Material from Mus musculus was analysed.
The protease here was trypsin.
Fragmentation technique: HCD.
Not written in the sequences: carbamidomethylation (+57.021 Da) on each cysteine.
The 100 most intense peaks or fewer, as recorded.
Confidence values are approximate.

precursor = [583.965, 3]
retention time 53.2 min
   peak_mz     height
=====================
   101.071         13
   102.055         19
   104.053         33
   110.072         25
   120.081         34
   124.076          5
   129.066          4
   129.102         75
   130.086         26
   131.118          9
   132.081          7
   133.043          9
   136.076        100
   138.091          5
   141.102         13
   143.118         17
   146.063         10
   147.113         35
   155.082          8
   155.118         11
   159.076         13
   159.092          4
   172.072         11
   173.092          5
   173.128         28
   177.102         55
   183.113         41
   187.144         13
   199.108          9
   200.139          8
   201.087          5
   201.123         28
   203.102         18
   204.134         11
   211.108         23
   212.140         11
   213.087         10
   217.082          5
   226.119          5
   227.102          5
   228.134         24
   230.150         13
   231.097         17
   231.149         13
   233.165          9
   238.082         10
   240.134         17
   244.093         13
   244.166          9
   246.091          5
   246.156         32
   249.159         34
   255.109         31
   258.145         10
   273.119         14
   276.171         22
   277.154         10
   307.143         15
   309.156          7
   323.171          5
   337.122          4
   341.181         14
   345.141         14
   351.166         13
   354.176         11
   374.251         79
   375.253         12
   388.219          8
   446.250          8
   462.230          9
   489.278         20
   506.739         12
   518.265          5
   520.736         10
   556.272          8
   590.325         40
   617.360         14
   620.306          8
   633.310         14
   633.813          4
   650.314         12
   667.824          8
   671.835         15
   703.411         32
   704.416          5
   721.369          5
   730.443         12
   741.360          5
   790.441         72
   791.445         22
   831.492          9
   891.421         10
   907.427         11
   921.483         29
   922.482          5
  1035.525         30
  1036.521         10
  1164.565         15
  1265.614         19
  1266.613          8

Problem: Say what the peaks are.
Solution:
102.06 immonium E
104.05 immonium M
129.10 y1-18
130.09 y1-17
147.11 y1
200.14 a2
211.11 b2-17
228.13 b2
240.13 int GTV-18
255.11 int NGT-18
258.15 int GTV
273.12 int NGT
345.14 int TEN
374.25 y3
375.25 y3 isotope
489.28 y4
518.27 y9^2+
590.33 y5
633.31 y11^2+
633.81 y11^2+ isotope
703.41 y6
704.42 y6 isotope
790.44 y7
791.45 y7 isotope
921.48 y8
922.48 y8 isotope
1035.53 y9
1036.52 y9 isotope
1164.57 y10
1265.61 y11
1266.61 y11 isotope

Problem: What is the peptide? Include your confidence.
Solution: INGTVTENMSLTDARK
Confidence in the match: confident, 99%

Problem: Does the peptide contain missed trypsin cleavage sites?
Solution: 1 (after R15).

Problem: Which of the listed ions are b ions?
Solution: b2.